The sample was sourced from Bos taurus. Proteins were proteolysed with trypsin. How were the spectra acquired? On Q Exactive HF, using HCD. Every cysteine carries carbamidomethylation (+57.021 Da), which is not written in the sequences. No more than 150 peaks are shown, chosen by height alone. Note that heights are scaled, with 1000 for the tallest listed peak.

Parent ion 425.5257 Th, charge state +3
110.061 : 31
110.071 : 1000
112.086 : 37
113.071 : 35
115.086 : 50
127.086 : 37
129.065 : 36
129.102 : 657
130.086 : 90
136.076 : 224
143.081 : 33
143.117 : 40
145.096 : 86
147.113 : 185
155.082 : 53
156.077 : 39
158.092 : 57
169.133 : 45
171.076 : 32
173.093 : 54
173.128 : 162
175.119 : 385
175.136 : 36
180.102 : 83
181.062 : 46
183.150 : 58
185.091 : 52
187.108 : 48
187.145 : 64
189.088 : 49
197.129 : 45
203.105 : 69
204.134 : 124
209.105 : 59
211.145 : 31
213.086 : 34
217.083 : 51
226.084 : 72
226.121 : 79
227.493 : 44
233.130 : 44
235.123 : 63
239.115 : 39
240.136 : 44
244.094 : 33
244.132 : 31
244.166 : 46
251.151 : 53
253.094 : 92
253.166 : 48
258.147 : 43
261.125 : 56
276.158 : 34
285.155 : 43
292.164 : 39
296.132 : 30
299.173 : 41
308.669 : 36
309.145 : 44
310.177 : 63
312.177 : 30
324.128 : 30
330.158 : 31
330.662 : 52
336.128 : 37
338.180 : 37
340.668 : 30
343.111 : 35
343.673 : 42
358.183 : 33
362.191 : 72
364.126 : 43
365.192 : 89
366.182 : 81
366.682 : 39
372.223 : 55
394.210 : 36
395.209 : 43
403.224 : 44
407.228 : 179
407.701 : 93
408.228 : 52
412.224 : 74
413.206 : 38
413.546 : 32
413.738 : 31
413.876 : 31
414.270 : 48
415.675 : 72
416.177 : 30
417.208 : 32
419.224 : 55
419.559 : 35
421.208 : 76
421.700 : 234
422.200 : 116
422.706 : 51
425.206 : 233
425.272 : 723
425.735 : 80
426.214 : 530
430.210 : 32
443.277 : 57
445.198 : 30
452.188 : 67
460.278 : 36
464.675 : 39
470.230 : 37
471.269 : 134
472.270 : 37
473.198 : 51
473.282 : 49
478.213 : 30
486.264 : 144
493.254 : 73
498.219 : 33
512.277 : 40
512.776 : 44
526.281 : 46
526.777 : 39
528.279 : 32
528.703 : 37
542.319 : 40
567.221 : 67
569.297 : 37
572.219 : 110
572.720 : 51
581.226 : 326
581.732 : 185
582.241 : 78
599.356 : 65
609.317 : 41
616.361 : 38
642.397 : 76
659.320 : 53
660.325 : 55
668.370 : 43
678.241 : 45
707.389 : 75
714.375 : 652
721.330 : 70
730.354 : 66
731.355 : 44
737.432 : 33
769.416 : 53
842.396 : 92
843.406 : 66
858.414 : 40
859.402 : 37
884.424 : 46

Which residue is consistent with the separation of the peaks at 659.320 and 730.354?
With a residue mass of 71.037, alanine (A) matches the gap of 71.034.

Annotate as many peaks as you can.
147.113 y1 +K
310.177 y2 +Y
407.228 y3 +P
659.320 y5 +HD
730.354 y6 +A
858.414 y8 +GA
173.093 b2 +AT
129.102 y1-H2O
130.086 y1-NH3
292.164 y2-H2O
155.082 b2-H2O
145.096 a2
244.094 int DGA
110.071 imm H
136.076 imm Y
408.228 y3 M+1
731.355 y6 M+1

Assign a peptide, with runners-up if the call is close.
ATEDGAAHDPYK (0.99)

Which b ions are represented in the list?
b2.

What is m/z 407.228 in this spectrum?
Ion: y3. m/z: 407.228. Corresponds to the last 3 residues (PYK), charge 1+.

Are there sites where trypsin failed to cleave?
Missed cleavages: none.

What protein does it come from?
Oxysterol-binding protein (OSBP, E1BPW1), residues 758 to 769.